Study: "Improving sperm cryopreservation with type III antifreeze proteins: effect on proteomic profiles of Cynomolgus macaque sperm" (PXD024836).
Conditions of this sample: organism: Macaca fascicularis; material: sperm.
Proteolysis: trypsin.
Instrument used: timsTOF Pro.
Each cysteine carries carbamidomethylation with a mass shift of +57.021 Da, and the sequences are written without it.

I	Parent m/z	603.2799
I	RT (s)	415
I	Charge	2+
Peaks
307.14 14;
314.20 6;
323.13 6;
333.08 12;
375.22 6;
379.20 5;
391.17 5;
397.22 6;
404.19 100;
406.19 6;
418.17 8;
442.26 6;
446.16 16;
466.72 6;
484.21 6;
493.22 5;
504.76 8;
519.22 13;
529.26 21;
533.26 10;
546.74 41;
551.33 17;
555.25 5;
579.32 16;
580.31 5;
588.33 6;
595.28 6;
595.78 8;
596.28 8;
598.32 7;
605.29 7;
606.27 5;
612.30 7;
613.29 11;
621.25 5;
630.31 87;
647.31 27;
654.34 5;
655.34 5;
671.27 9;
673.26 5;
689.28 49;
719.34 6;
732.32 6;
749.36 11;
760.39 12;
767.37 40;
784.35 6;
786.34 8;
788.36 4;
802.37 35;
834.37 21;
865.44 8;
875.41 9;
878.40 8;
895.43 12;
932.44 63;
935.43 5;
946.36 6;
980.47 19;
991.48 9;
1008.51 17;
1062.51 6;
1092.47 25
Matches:
- ICGDLKDPCK (prob. 0.99)
Modified residues: only the fixed ones | Calculated mass: 1204.5580 Da | Mass error: -10.6 ppm | Intensity explained: 40% | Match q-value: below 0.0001 | Measured neutral mass: 1204.545 Da | Order taken from the database: C9-K10
Peaks accounted for:
307.14 y2
333.08 internal CGD
404.19 y3
446.16 b4
466.72 y8++
519.22 y4
546.74 y9++
647.31 y5
760.39 y6
784.35 b7-H2O
802.37 b7
875.41 y7
932.44 y8
1092.47 y9